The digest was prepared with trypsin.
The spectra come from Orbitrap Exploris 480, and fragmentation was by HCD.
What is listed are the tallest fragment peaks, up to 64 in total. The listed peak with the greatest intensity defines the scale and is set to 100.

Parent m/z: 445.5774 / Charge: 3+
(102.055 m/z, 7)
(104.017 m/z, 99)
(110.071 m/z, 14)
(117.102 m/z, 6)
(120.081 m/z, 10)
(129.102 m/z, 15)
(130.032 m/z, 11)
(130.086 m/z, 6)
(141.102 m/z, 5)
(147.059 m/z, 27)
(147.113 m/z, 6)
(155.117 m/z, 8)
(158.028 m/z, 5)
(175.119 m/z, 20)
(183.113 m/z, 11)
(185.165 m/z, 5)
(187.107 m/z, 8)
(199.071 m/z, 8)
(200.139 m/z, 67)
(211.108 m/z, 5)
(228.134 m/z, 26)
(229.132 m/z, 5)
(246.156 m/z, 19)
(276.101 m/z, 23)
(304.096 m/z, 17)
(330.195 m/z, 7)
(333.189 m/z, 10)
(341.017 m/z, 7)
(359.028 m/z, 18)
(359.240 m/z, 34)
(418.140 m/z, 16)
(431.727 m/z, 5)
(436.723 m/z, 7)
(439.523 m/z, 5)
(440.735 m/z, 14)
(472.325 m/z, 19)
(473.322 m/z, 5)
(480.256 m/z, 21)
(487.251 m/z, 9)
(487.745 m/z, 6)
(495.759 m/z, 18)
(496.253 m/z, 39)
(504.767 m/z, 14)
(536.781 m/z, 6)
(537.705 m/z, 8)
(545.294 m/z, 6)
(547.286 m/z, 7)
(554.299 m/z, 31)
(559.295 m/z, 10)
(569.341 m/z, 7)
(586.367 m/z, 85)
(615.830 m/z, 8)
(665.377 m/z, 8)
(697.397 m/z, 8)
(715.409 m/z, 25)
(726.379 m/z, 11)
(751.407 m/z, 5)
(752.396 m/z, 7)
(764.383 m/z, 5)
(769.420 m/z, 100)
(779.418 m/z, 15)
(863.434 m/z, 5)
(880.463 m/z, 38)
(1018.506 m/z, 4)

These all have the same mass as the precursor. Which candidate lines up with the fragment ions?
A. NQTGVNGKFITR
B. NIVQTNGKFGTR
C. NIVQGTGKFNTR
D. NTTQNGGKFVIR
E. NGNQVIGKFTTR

Choice B, NIVQTNGKFGTR. Per candidate, the matched b and y ions number 1 for A, 10 for B, 8 for C, 1 for D and 1 for E.

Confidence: very high, 99%
Labelled peaks:
200.139 a2+
496.253 y9-NH3++
880.463 y8+
554.299 y10++
228.134 b2+
480.256 y4+
175.119 y1+
495.759 y9-H2O++
779.418 y7+
440.735 y8++
504.767 y9++
120.081 imm(F)
333.189 y3+
665.377 y6+
545.294 y10-H2O++
863.434 y8-NH3+
431.727 y8-H2O++
211.108 b2-NH3+